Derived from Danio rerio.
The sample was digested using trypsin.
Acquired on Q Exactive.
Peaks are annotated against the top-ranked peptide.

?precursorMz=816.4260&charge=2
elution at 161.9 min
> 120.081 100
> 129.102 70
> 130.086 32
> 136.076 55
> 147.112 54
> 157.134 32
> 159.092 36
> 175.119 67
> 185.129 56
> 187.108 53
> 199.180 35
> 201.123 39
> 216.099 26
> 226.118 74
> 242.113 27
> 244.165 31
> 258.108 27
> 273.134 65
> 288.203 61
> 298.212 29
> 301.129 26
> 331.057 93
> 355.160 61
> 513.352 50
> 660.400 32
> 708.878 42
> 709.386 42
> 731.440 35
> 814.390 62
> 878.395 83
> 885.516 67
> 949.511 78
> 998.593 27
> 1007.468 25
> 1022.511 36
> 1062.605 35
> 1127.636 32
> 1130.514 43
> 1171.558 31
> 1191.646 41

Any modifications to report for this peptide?
Yes, namely oxidation on M8.

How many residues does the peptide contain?
A total of 15 residues.

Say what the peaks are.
{"y9": 949.511, "y1": 175.119, "y9-CH4SO": 885.516, "y2": 288.203, "internal-PQE": 355.160, "y13 2+": 708.878, "y11": 1191.646, "y10": 1062.605, "y7": 731.440, "y11-CH4SO": 1127.636, "y6": 660.400, "y10-CH4SO": 998.593, "b2": 216.099}

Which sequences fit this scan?
- NTPQEIAM[Oxidation]ATVTALR	99%

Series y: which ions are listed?
y1, y2, y6, y7, y9, y10, y11 and y13.